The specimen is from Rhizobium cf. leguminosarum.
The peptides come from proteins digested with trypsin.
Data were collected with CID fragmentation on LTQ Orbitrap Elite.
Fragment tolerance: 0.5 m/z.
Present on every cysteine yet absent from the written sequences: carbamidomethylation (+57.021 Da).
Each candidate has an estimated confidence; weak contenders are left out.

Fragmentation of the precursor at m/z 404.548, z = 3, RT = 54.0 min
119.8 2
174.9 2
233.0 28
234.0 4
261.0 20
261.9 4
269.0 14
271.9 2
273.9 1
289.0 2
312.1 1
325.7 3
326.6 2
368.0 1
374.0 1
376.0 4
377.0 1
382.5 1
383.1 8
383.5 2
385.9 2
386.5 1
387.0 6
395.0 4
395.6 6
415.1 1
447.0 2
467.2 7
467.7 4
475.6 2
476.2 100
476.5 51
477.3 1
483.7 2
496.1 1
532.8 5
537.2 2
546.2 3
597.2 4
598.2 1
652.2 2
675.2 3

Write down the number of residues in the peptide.
The peptide is 10 residues long.

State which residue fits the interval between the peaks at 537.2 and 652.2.
They sit 115.0 apart, and that matches aspartate (D) (residue mass 115.0).

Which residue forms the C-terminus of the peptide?
Arginine, i.e. R.

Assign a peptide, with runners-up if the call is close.
- FIWLDGPAHR 0.99

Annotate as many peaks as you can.
476.2 (y8++), 233.0 (a2), 261.0 (b2), 269.0 (y5++), 383.1 (y3), 467.2 (y8-H2O++), 532.8 (y9++), 675.2 (b5), 652.2 (y6), 537.2 (y5)